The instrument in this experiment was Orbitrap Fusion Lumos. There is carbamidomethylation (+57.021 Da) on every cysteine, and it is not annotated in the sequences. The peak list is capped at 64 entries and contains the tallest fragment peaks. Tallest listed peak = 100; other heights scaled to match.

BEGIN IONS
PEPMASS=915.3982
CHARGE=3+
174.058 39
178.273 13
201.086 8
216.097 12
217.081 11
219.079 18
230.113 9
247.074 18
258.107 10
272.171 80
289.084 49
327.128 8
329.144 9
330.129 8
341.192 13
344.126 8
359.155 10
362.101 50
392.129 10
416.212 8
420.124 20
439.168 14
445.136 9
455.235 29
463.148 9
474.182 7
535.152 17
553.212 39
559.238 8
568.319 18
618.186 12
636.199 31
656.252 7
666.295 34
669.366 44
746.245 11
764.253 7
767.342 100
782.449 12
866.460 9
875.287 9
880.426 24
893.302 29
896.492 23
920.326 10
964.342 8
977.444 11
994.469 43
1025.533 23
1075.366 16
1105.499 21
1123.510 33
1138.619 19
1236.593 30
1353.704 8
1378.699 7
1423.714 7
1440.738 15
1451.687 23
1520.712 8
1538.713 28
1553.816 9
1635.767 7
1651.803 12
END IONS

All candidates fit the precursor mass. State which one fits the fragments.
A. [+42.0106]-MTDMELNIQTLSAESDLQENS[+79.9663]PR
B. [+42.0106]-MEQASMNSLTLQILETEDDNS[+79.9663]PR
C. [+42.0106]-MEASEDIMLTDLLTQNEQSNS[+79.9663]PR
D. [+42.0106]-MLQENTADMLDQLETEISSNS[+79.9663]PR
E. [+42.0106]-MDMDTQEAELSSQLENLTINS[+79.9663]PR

[+42.0106]-MDMDTQEAELSSQLENLTINS[+79.9663]PR, choice E. Matches among the b and y ions: 4 for A, 5 for B, 4 for C, 4 for D and 20 for E.

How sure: 0.99
Annotation: b_1 at 174.058; int EA at 201.086; int SQ at 216.097; int DT at 217.081; int DM-CO at 219.079; int TQ at 230.113; int DM at 247.074; int QE at 258.107; y_2 at 272.171; b_2 at 289.084; int QEA at 329.144; int EAE at 330.129; y_3-H3PO4 at 341.192; int TQE at 359.155; int DMD at 362.101; a_3 at 392.129; int LSSQ at 416.212; b_3 at 420.124; y_3 at 439.168; y_4-H3PO4 at 455.235; int DMDT at 463.148; int DTQE at 474.182; b_4 at 535.152; y_4 at 553.212; y_5-H3PO4 at 568.319; b_5-H2O at 618.186; b_5 at 636.199; y_5 at 666.295; y_6-H3PO4 at 669.366; b_6-H2O at 746.245; b_6 at 764.253; y_6 at 767.342; y_7-H3PO4 at 782.449; b_7-H2O at 875.287; y_7 at 880.426; b_7 at 893.302; y_8-H3PO4 at 896.492; b_8 at 964.342; y_8-NH3 at 977.444; y_8 at 994.469; y_9-H3PO4 at 1025.533; b_9-H2O at 1075.366; y_9 at 1123.510; y_10-H3PO4 at 1138.619; y_10 at 1236.593; y_12-H3PO4 at 1353.704; y_13-H3PO4 at 1440.738; y_12 at 1451.687; y_13-H2O at 1520.712; y_13 at 1538.713; y_14-H3PO4 at 1553.816; y_14 at 1651.803